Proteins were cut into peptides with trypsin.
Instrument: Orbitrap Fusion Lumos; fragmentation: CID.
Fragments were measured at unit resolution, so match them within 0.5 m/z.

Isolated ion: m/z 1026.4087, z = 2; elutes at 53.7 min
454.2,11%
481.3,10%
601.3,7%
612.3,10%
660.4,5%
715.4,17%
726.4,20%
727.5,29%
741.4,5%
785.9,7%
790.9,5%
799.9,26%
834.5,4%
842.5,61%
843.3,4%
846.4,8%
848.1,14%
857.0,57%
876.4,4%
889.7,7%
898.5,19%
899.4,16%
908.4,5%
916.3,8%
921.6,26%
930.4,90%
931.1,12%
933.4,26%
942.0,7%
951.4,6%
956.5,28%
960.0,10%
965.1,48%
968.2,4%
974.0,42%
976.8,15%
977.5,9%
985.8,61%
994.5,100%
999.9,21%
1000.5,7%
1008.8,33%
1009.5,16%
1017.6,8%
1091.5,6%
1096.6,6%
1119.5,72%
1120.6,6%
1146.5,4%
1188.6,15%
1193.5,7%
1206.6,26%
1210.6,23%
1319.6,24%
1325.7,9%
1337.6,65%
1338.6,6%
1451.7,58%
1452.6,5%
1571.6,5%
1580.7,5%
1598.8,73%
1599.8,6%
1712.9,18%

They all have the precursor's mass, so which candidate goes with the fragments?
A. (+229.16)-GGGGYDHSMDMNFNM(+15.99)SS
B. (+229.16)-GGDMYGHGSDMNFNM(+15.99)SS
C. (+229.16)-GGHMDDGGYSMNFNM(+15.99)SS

Best fit: C

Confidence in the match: 0.99
Assigned peaks:
454.2,y4+
601.3,y5+
715.4,y6+
846.4,y7+
933.4,y8+
1096.6,y9+
1210.6,y11+
1325.7,y12+
1571.6,y14+
481.3,b3+
612.3,b4+
727.5,b5+
842.5,b6+
956.5,b8+
1119.5,b9+
1206.6,b10+
1337.6,b11+
1451.7,b12+
726.4,b12++
1598.8,b13+
799.9,b13++
1712.9,b14+
857.0,b14++
930.4,b15++
974.0,b16++
1193.5,y11-NH3+
1188.6,b10-H2O+
1319.6,b11-H2O+
1580.7,b13-H2O+
1091.5,a9+
1017.6,p-H2O++
843.3,b6+ iso1
1120.6,b9+ iso1
1338.6,b11+ iso1
1452.6,b12+ iso1
1599.8,b13+ iso1